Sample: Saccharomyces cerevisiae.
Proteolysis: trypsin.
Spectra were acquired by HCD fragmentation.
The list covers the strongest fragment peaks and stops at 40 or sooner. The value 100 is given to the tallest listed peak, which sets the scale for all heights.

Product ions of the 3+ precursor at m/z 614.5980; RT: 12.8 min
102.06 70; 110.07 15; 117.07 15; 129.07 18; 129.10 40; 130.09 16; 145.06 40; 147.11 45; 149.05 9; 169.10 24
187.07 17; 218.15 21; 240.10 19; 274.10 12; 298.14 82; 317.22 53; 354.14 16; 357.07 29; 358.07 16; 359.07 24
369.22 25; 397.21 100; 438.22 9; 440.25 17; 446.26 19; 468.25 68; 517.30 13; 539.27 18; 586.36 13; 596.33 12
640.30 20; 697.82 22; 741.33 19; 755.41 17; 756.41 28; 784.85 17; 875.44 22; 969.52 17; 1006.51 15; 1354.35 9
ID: SGESSN(deam)SDAMGKDDDVVK
Estimated confidence: probable, 90%
PTMs: deamidation on N6 | Calculated mass: 1840.7633 Da | Precursor mass error: +4.8 ppm | Bonds covered: 8 of 17 | Taxon: Saccharomyces cerevisiae
Assigned peaks:
147.11	y1
875.44	y8
539.27	y10^2
640.30	y12^2
697.82	y13^2
741.33	y14^2
784.85	y15^2
145.06	b2
274.10	b3
129.10	y1-18
130.09	y1-17
117.07	a2
102.06	immonium E